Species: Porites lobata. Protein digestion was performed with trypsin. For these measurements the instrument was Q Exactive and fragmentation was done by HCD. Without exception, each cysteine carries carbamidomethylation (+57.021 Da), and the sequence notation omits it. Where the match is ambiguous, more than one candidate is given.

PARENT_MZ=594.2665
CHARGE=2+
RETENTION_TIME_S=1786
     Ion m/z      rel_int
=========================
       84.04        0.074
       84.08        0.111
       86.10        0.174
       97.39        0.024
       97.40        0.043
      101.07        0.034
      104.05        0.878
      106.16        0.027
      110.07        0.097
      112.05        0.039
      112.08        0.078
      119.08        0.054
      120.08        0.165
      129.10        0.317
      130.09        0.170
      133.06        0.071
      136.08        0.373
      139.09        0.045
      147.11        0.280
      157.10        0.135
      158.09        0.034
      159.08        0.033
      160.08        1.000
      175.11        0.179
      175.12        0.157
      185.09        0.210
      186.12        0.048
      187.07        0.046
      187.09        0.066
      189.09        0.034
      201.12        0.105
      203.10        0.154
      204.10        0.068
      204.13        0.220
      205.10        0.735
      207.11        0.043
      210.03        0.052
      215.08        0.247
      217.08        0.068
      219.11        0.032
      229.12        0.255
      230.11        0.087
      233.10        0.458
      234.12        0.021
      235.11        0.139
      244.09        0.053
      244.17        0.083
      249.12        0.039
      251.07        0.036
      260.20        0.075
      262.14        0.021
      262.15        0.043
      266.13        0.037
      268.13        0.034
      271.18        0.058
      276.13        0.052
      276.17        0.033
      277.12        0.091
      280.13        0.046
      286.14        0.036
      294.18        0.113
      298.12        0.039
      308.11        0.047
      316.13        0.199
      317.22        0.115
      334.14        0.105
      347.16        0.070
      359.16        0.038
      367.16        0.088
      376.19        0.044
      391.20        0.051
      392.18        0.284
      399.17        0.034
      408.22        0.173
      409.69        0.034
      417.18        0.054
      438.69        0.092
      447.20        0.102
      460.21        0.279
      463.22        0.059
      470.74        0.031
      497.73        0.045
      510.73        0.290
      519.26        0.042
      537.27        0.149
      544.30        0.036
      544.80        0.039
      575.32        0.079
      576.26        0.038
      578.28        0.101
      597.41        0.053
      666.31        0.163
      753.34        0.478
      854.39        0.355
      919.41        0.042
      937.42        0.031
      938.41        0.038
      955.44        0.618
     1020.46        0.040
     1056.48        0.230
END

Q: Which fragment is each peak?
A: y1 147.11, y2 294.18, y3 408.22, y4 537.27, y5 666.31, y6 753.34, y7 854.39, y8 955.44, y9 1056.48, b2 233.10, b3 334.14, y1-H2O 129.10, y1-NH3 130.09, y2-H2O 276.17, y3-NH3 391.20, y4-H2O 519.26, y8-H2O 937.42, y8-NH3 938.41, b2-H2O 215.08, b3-H2O 316.13, b4-H2O 417.18, a2 205.10, internal TT-CO 175.11, internal TT-H2O 185.09, internal TS 189.09, internal TT 203.10, internal SE 217.08, internal EN 244.09, imm(E-H2O) 84.04, imm(K-NH3) 84.08, imm(M) 104.05, imm(F) 120.08

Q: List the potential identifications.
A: {"MTTTSEENFK": "99%"}

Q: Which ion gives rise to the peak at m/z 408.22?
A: It is y3 at m/z 408.22: the last 3 residues (NFK), charge 1+.

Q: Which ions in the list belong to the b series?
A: b2 and b3.

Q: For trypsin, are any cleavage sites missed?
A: None present.